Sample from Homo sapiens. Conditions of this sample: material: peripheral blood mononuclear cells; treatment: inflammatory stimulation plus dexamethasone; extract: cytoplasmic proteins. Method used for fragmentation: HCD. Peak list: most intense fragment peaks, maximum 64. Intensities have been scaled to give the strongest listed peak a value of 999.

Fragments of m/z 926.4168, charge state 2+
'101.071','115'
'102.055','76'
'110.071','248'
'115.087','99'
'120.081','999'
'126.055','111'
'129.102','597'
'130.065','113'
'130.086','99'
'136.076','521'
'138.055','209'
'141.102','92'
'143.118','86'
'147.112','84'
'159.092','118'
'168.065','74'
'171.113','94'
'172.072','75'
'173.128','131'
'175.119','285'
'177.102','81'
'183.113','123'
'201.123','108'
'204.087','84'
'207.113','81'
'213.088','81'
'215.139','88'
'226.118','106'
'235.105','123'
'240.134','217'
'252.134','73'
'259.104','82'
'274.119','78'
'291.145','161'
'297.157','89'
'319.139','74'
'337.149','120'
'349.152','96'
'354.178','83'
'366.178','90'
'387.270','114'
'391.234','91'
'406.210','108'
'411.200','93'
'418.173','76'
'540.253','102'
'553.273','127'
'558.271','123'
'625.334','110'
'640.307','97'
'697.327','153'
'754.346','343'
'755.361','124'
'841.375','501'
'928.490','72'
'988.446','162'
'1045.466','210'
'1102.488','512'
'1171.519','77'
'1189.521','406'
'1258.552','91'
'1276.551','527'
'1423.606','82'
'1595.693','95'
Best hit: GSLGGGFSSGGFSGGSFSRGS
Certainty: near certain, 99%
Not ruled out: none in contention
Modifications: none
Intensity explained: 56%
Backbone bonds with an ion: 12 of 20
Protein: Keratin, type I cytoskeletal 10 (KRT10, P13645)
Protein positions: 41-61
Organism: Homo sapiens
Order taken from the database: G1-G6, S18-S21
Labelled peaks:
'101.071','115' [none]
'102.055','76' [none]
'110.071','248' [none]
'115.087','99' [none]
'120.081','999' [imm(F)]
'126.055','111' [none]
'129.102','597' [none]
'130.065','113' [none]
'130.086','99' [none]
'136.076','521' [none]
'138.055','209' [none]
'141.102','92' [none]
'143.118','86' [internal LG-CO]
'147.112','84' [none]
'159.092','118' [none]
'168.065','74' [none]
'171.113','94' [internal LG]
'172.072','75' [internal GGG]
'173.128','131' [internal SL-CO]
'175.119','285' [none]
'177.102','81' [none]
'183.113','123' [internal SL-H2O]
'201.123','108' [internal SL]
'204.087','84' [none]
'207.113','81' [internal FS-CO]
'213.088','81' [none]
'215.139','88' [none]
'226.118','106' [none]
'235.105','123' [internal FS]
'240.134','217' [b3-H2O]
'252.134','73' [none]
'259.104','82' [none]
'274.119','78' [none]
'291.145','161' [none]
'297.157','89' [b4-H2O]
'319.139','74' [internal GGGF]
'337.149','120' [none]
'349.152','96' [internal GGFS]
'354.178','83' [b5-H2O]
'366.178','90' [none]
'387.270','114' [none]
'391.234','91' [none]
'406.210','108' [y4]
'411.200','93' [b6-H2O]
'418.173','76' [none]
'540.253','102' [none]
'553.273','127' [y5]
'558.271','123' [b7-H2O]
'625.334','110' [none]
'640.307','97' [y6]
'697.327','153' [y7]
'754.346','343' [y8]
'755.361','124' [none]
'841.375','501' [y9]
'928.490','72' [none]
'988.446','162' [y10]
'1045.466','210' [y11]
'1102.488','512' [y12]
'1171.519','77' [y13-H2O]
'1189.521','406' [y13]
'1258.552','91' [y14-H2O]
'1276.551','527' [y14]
'1423.606','82' [y15]
'1595.693','95' [none]